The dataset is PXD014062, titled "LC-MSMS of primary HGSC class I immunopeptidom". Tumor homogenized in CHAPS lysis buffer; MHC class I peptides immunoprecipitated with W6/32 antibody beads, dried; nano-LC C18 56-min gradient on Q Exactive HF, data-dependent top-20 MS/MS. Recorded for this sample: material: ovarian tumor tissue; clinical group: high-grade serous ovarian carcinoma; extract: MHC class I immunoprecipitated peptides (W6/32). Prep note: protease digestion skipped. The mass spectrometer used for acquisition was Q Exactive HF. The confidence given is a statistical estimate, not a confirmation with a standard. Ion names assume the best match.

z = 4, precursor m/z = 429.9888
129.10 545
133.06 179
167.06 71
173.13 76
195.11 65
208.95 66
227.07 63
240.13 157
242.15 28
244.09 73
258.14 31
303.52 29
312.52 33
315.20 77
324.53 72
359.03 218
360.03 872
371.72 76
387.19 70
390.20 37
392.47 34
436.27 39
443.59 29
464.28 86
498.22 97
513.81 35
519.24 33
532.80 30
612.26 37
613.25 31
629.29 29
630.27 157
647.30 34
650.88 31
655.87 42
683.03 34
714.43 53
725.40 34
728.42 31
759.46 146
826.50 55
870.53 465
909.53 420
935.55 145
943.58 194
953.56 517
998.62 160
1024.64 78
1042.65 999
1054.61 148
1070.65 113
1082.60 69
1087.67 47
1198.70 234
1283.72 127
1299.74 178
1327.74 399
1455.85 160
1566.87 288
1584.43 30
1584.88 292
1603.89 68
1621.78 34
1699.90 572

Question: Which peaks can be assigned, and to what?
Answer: {"y_1 +N": 133.06, "y_3 +KE": 390.20, "y_4 +E": 519.24, "y_5 +Q": 647.30, "b_7^2+": 371.72, "b_8 +K": 870.53, "b_9^3+ +T": 324.53, "b_10 +V": 1070.65, "b_11 +Q": 1198.70, "b_12 +E": 1327.74, "b_13 +K": 1455.85, "b_13^2+": 728.42, "b_14 +E": 1584.88, "y_2-18": 244.09, "y_5-18": 629.29, "y_5-17": 630.27, "b_7-17": 725.40, "b_9-18": 953.56, "b_12-17^2+": 655.87, "b_14-18": 1566.87, "a_10": 1042.65, "a_12": 1299.74, "int EKE": 387.19}

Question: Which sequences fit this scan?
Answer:
* TGRLRGTKTVQEKEN, 0.99

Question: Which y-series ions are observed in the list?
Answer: y1, y3, y4 and y5.

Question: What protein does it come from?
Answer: Large ribosomal subunit protein uL2 (RPL8, P62917), residues 243 to 257.